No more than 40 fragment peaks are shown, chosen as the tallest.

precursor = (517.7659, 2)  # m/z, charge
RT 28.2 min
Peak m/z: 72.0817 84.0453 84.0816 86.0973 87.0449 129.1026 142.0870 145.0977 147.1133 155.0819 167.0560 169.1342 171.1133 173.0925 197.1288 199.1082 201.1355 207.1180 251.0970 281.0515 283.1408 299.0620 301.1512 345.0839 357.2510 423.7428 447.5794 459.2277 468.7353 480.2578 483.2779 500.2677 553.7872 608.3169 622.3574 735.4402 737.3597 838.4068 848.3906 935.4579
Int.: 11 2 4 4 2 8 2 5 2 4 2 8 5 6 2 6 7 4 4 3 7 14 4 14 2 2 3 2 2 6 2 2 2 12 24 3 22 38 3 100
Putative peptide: VPTEQARAY (99%)
Molecular formula: C45H71N13O15
Mass error: -1.9 ppm
Matched intensity: 60%
Bond coverage: 5 of 8
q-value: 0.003
Taxon: Homo sapiens
Precursor neutral mass: 1033.517 Da
Order not shown by the fragments: A6-Y9
Peaks accounted for: y8 (935.4579) | y7 (838.4068) | y6 (737.3597) | y5 (608.3169) | imm V (72.0817) | a2 (169.1342) | y4 (480.2578) | internal PT (199.1082) | internal PT-28 (171.1133) | b2 (197.1288) | y8-18(2+) (459.2277) | imm E-18 (84.0453)

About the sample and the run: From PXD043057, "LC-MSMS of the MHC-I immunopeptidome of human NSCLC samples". The sample originates from Homo sapiens. Conditions of this sample: material: lung tumor tissue; clinical group: non-small cell lung carcinoma; extract: MHC class I immunoprecipitation (W6/32), eluted peptides. No digest: the peptides were measured without adding a protease. Run on orbitrap.